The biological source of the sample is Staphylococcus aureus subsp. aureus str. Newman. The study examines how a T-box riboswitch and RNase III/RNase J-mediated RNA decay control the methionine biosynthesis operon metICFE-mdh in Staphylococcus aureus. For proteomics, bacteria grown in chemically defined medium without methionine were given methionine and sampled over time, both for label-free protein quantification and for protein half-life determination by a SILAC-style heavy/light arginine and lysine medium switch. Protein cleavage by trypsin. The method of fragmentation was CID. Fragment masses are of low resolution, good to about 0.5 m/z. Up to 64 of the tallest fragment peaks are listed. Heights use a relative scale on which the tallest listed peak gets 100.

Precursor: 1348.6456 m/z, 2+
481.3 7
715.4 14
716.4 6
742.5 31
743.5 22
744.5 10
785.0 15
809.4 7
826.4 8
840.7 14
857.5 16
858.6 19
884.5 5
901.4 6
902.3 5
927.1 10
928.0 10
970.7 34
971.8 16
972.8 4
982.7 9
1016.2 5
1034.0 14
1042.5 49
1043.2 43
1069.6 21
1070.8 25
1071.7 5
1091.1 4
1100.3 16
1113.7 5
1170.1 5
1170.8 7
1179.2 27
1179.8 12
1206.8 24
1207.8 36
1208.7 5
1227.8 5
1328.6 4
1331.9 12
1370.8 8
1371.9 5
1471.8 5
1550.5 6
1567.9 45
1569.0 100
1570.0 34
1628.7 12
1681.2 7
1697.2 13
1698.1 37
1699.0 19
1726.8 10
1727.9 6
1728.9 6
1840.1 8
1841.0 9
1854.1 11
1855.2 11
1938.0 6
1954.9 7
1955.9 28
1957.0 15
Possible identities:
1) (-17.03)-QNDSADTEGVEPTYHVLDLQNVLR (0.99)
Mods: cyclisation to pyroglutamate on the N-terminus | Calculated monoisotopic mass: 2695.2726 Da | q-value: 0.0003 | Source protein: Aspartyl/glutamyl-tRNA(Asn/Gln) amidotransferase subunit C (gatC, A6QIC9) | Protein positions: 41-64 | Measured neutral mass: 2695.277 Da
Fragment ions: 481.3: b5-H2O; 715.4: b7; 716.4: b7 13C; 742.5: y6; 826.4: b8-H2O; 857.5: y7; 884.5: b9-NH3; 901.4: b9; 927.1: y16++; 970.7: y8; 971.8: y8 13C; 982.7: y17-H2O++; 1042.5: y18++; 1069.6: y9; 1206.8: y10; 1567.9: y13; 1697.2: y14; 1726.8: b16; 1727.9: b16 13C; 1954.9: b18